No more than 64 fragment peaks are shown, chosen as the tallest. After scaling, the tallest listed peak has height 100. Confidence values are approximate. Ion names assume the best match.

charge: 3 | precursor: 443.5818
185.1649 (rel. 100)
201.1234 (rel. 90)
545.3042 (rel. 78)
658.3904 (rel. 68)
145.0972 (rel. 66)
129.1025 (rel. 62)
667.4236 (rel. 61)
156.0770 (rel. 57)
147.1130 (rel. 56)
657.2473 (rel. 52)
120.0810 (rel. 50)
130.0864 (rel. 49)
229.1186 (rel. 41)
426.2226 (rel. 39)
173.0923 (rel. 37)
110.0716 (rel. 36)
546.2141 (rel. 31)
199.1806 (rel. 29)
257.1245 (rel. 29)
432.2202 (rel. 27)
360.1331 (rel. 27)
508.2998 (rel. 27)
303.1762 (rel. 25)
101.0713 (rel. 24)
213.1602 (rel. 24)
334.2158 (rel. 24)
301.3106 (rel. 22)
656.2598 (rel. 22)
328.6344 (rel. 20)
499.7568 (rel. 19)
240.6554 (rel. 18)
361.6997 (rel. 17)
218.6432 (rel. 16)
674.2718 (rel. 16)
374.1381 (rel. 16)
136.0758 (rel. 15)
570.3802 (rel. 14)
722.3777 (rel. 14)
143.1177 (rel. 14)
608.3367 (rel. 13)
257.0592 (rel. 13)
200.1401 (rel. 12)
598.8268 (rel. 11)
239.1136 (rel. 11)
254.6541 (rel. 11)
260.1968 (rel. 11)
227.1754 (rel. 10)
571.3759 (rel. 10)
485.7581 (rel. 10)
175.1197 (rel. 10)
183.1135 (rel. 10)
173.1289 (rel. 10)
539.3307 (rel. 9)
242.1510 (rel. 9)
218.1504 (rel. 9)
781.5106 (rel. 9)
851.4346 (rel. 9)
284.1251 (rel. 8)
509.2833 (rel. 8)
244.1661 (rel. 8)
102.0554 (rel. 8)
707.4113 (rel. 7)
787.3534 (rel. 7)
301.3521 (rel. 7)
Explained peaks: 147.11 y1; 260.20 y2; 722.38 y6; 508.30 b4; 254.65 b4(2+); 361.70 b6(2+); 851.43 b7; 426.22 b7(2+); 499.76 b8(2+); 129.10 y1-18; 130.09 y1-17; 102.06 E immonium; 110.07 H immonium; 120.08 F immonium
Rank 1: TRIHVDEFALK
Reliability: 99%
Alternatives: nothing close
Chemical formula: C60H97N17O17; Calculated mass: 1327.7248 Da; Mass error: -0.9 ppm; Cleavages seen: 7 of 10; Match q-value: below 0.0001; From protein: Phospholipid-transporting ATPase IF (Atp11b, Q6DFW5); Residues: 612-622; Observed mass: 1327.724 Da

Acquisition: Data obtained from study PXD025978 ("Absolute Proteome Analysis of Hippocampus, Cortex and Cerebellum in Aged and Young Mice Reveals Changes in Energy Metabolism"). Material from Mus musculus was analysed. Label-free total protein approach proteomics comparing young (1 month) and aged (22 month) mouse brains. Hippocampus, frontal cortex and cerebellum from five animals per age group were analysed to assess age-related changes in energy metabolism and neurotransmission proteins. Recorded for this sample: strain: C57BL/10J; extract: SDS lysate, MED FASP LysC and trypsin digest. For digestion, trypsin was used. The mass spectrometer used was Q Exactive HF, with HCD as the fragmentation method.